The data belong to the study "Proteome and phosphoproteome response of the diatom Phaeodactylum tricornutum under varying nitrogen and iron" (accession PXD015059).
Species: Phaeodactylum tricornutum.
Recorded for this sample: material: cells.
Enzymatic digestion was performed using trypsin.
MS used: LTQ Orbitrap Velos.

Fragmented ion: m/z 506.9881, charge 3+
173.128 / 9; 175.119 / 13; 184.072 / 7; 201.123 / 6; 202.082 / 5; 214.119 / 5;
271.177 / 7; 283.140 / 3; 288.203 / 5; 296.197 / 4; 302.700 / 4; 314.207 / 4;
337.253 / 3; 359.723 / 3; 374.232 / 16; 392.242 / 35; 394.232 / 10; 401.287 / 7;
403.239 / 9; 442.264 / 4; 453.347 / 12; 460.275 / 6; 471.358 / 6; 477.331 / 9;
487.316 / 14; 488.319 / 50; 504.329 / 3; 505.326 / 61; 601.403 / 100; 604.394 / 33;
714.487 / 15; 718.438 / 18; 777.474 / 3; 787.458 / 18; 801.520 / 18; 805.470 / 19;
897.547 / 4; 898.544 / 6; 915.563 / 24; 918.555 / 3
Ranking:
#1 [iTRAQ8plex]-SIVNSIISLIR, probability 99%
PTMs: an iTRAQ 8-plex tag on the N-terminus
Monoisotopic mass: 1517.9448 Da
Explained intensity: 87%
Bonds covered: 10 of 10
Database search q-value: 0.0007
Species: Phaeodactylum tricornutum
Observed mass: 1517.942 Da
Residues the ladder does not order: none
Interpreted peaks: [(173.128, "internal-SI-CO"), (175.119, "y1"), (184.072, "internal-NS-H2O"), (201.123, "internal-SI"), (202.082, "internal-NS"), (214.119, "internal-VN"), (271.177, "y2-NH3"), (288.203, "y2"), (296.197, "internal-SII-H2O"), (314.207, "internal-SII"), (392.242, "b1"), (401.287, "y3"), (477.331, "a2"), (487.316, "b2-H2O"), (488.319, "y4"), (505.326, "b2"), (601.403, "y5"), (604.394, "b3"), (714.487, "y6"), (718.438, "b4"), (777.474, "a5"), (787.458, "b5-H2O"), (801.520, "y7"), (805.470, "b5"), (897.547, "y8-H2O"), (898.544, "y8-NH3"), (915.563, "y8"), (918.555, "b6")]